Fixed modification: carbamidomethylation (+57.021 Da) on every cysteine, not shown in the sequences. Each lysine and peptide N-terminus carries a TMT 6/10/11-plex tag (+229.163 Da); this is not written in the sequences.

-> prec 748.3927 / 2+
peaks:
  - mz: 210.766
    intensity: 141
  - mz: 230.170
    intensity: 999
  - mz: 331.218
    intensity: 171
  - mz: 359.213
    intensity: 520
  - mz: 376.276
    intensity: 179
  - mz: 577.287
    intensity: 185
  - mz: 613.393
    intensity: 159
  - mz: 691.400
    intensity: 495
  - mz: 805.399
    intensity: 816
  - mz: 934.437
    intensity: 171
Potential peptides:
1. EMSLDEWK, probability 99%
Formula: C61[13C]8H108N12[15N]2O20S; Calculated monoisotopic mass: 1494.7794 Da; Share of listed intensity explained: 92%; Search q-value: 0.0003; Protein: SERPINE1 mRNA-binding protein 1 isoform X1 (serbp1a, F1Q5Q3); Protein positions: 267-274; Measured neutral mass: 1494.771 Da; Order not fixed by the main ion series: M2-S3, L4-D5
Assigned peaks:
230.170 → tag ion
805.399 → b5
359.213 → b1
691.400 → y3
577.287 → b3
376.276 → y1
934.437 → b6
331.218 → a1

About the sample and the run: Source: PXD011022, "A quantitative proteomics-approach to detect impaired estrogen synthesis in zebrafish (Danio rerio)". Sample from Danio rerio. Conditions of this sample: material: testis; time: 21 days exposure. Proteins were digested with trypsin. Spectra from Q Exactive.